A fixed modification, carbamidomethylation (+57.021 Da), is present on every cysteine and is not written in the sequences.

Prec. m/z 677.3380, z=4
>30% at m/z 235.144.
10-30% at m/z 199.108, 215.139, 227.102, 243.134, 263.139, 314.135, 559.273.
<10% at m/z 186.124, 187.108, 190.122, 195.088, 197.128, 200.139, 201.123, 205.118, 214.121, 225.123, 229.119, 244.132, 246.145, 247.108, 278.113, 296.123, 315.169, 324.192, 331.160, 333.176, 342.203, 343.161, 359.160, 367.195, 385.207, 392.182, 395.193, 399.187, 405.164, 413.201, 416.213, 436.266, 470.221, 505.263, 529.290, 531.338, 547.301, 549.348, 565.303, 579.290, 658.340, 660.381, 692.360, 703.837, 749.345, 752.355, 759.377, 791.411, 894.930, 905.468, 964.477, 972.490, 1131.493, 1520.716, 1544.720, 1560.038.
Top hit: YVELVNSLKESHGYDADKVPESVGA - 0.90
PTMs: none
Explained intensity: 77%
Backbone bonds with an ion: 8 of 24
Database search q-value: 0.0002
Protein: ACB domain-containing protein (BJF96_g2366, A0A2J8D346)
Position in protein: 80-104
Taxon: Verticillium dahliae
Stretches of unproven order: Y1-V2, V5-L8, K9-K18, P20-E21, V23-A25
Peak assignments: a2 = 235.14; b2 = 263.14; int(PE) = 227.10; int(EL-CO) = 215.14; y6 = 559.27; int(EL) = 243.13; int(PES) = 314.14; int(PE-CO) = 199.11; int(PES-H2O) = 296.12; int(VE) = 229.12; b3 = 392.18; int(VPES) = 413.20; int(VP) = 197.13; y4 = 333.18; b4 = 505.26; int(VEL) = 342.20; int(SL) = 201.12; y8-NH3^2+ = 385.21; int(SV) = 187.11; int(HG) = 195.09; y3 = 246.15; int(EL-H2O) = 225.12; int(VN) = 214.12; y7 = 658.34; y17^2+ = 894.93; y4-H2O = 315.17; int(VEL-H2O) = 324.19; int(VN-CO) = 186.12; int(PESVG) = 470.22

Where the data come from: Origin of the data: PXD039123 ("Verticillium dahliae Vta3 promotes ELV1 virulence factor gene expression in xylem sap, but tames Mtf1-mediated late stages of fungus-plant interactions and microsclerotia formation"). In terms of species, the sample is from Verticillium dahliae JR2. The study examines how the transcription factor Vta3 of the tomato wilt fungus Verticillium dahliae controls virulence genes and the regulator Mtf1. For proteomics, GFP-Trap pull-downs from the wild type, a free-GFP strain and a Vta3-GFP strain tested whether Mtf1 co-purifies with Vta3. Recorded for this sample: strain: JR2; material: mycelium; medium: potato dextrose medium; time: 5 days growth; extract: GFP-Trap pull-down eluate. The sample was digested using trypsin. Instrument: Q Exactive HF. Fragment peaks have been charge-reduced to 1+ wherever their charge could be determined.